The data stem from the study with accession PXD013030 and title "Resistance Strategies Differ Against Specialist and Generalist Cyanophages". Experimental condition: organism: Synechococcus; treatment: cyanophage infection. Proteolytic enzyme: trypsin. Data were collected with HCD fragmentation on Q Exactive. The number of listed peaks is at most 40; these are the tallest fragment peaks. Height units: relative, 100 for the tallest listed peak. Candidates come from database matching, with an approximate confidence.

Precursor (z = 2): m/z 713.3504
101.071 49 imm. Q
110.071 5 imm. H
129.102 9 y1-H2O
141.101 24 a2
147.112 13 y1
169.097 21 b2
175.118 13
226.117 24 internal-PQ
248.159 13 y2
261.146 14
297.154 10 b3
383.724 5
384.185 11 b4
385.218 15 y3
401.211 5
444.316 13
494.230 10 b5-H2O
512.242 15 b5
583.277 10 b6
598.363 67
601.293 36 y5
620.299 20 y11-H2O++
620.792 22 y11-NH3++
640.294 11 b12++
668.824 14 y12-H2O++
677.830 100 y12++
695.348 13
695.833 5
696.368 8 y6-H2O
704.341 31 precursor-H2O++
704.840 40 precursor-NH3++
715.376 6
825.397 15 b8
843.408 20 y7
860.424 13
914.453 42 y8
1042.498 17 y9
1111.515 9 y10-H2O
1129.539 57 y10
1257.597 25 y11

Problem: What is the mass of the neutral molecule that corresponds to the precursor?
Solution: By the relation M = (m/z − 1.00728) × 2, M is 1424.686 Da.

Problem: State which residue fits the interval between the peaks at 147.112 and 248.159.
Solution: The difference is 101.047, which corresponds to threonine (T), residue mass 101.048.

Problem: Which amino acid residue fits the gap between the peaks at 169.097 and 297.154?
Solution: The gap amounts to 128.057; the matching residue is glutamine (Q) at residue mass 128.059.

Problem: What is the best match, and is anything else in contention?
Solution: APQSQAEISEHTK - 99%

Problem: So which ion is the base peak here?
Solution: You are looking at y12++ at m/z 677.830, which corresponds to the last 12 residues (PQSQAEISEHTK), charge 2+.

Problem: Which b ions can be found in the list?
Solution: b2, b3, b4, b5, b6, b8 and b12.

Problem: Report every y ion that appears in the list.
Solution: y1, y2, y3, y5, y7, y8, y9, y10, y11 and y12.